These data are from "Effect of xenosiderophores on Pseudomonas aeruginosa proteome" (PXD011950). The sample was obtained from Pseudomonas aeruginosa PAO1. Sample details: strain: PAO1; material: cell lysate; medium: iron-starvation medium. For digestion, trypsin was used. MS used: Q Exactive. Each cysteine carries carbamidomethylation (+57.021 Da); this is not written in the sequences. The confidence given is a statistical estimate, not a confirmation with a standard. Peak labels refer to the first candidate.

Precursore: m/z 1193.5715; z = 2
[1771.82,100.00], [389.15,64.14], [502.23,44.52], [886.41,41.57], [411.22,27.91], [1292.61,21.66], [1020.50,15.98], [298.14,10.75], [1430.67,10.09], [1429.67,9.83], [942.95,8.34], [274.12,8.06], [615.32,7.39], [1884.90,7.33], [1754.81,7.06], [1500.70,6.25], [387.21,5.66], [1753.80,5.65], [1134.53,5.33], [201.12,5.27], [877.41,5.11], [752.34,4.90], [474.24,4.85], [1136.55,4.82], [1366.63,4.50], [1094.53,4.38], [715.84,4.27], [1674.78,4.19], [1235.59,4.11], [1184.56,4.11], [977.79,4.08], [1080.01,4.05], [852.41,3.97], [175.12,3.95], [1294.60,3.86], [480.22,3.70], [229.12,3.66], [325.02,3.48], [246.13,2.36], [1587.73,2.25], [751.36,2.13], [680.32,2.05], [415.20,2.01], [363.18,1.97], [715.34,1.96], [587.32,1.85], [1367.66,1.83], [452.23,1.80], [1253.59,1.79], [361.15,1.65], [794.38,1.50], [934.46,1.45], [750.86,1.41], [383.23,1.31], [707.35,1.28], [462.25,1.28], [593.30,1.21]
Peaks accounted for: 175.12 y1 +R, 363.18 y3 +GM, 462.25 y4 +V, 593.30 y5 +M, 680.32 y6 +S, 751.36 y7 +A, 852.41 y8 +T, 1020.50 y10 +PA, 1134.53 y11 +N, 1235.59 y12 +T, 1292.61 y13 +G, 1429.67 y14 +H, 715.34 y14(2+), 1500.70 y15 +A, 750.86 y15(2+), 1587.73 y16 +S, 1674.78 y17 +S, 1771.82 y18 +P, 886.41 y18(2+), 1884.90 y19 +I, 942.95 y19(2+), 229.12 b2 +DI, 389.15 b3 +C, 502.23 b4 +L, 615.32 b5 +I, 1094.53 b10, 1366.63 b13 +GTN, 1753.80 y18-H2O, 877.41 y18-H2O(2+), 201.12 a2, 361.15 a3, 474.24 a4, 587.32 a5, 1184.56 p-H2O(2+), 246.13 internal-IC-CO, 274.12 internal-IC, 387.21 internal-ICL, 480.22 internal-PSSAH, 1430.67 y14 iso1, 1754.81 y18-H2O iso1
Likeliest peptide: DICLIPSSAHGTNPATASMVGMR
Reliability: very strong
Modified residues: only the fixed ones; Monoisotopic mass: 2385.1239 Da; Matched intensity: 84%; Backbone bonds with an ion: 19 of 22; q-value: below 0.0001; Protein: Glycine dehydrogenase (decarboxylating) 1 (gcvP1, Q9I137); Organism: Pseudomonas aeruginosa; Stretches of unproven order: D1-I2, P14-A15, G21-M22